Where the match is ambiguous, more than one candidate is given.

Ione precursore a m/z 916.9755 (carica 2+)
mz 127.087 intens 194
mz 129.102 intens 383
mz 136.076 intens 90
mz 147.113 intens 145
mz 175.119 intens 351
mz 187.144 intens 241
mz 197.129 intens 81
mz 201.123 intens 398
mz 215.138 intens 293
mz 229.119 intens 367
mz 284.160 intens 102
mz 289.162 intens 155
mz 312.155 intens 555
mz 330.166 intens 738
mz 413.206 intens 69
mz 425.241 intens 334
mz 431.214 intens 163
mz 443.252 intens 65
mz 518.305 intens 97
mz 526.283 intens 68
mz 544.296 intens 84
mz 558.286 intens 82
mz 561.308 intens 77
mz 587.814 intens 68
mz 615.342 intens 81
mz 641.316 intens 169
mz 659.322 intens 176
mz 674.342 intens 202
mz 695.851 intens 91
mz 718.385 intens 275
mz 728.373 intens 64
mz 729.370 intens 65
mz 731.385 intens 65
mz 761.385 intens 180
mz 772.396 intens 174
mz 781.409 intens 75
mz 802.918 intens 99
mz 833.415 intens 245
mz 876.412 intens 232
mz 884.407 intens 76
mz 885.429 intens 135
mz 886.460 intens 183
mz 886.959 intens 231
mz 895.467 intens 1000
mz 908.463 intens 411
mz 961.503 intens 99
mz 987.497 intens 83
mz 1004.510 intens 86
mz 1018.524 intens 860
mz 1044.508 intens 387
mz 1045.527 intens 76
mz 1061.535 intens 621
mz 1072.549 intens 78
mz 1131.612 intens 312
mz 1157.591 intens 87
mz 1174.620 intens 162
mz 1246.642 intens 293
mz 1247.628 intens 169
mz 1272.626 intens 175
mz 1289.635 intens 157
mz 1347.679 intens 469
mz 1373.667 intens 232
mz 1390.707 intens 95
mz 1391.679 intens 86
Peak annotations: 175.12: y1 +R, 289.16: y3 +GG, 561.31: y5 +TK[Carbamyl], 761.39: y7 +AE, 876.41: y8 +D, 1004.51: y9 +K, 1061.54: y10 +G, 1174.62: y11 +I, 587.81: y11 2+, 1289.64: y12 +D, 1390.71: y13 +T, 695.85: y13 2+, 802.92: y15 2+ +TL, 229.12: b2 +DL, 330.17: b3 +T, 443.25: b4 +L, 544.30: b5 +T, 659.32: b6 +D, 772.40: b7 +I, 1072.55: b10 +GKD, 1272.63: b12 +AE, 1373.67: b13 +T, 987.50: y9-NH3, 1044.51: y10-NH3, 1157.59: y11-NH3, 312.16: b3-H2O, 425.24: b4-H2O, 526.28: b5-H2O, 641.32: b6-H2O, 201.12: a2, 908.46: precursor-NH3 2+, 187.14: internal LT-CO, 197.13: internal LT-H2O, 215.14: internal LT, 431.21: internal TLTD
Possible peptides:
1. DLTLTDIGKDAETK[Carbamyl]GGR (confidence 0.85)
2. other (confidence 0.15)
Molecular formula: C75H129N23O30 | Theoretical neutral mass: 1831.9276 Da | Precursor error: +4.8 ppm | Cleavages seen: 13 of 16 | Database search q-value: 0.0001 | Protein's organism: Dreissena polymorpha | Measured neutral mass: 1831.936 Da | Residues the ladder does not order: D1-L2, A11-E12

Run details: The material is from Dreissena polymorpha. The sample was digested using trypsin. Acquired on Q Exactive.